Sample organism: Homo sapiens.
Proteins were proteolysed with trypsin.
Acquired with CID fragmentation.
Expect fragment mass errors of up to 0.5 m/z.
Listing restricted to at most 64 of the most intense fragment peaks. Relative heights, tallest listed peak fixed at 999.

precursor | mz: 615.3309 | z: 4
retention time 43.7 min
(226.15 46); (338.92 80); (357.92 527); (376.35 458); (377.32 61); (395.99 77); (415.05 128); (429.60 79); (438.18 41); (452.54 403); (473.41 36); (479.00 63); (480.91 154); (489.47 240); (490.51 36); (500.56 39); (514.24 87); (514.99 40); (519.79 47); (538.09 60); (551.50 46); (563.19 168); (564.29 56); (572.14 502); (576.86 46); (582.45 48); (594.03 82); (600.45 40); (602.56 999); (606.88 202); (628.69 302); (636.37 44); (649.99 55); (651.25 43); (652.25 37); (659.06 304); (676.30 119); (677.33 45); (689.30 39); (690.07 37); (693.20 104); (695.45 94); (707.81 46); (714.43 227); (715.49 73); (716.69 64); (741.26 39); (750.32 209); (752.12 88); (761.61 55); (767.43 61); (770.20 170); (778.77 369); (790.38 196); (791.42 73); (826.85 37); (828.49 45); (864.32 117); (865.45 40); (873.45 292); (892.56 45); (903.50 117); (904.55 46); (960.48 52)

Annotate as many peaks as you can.
y4++ 357.92
y1 376.35
y1 iso1 377.32
b7++ 480.91
y2 489.47
y2 iso1 490.51
y7++ 514.24
b3 563.19
b3 iso1 564.29
y8++ 572.14
b9++ 602.56
y9++ 628.69
b10++ 659.06
b4 676.30
b4 iso1 677.33
y10++ 693.20
y4 714.43
y4 iso1 715.49
y11++ 750.32
b12++ 752.12
y12++ 778.77
b5 790.38
b5 iso1 791.42
y5 828.49
b6 903.50
b6 iso1 904.55
b7 960.48

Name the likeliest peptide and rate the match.
(tmt)-DM(ox)ALNIGNEIDAQNPQIK(tmt) (confidence 99%)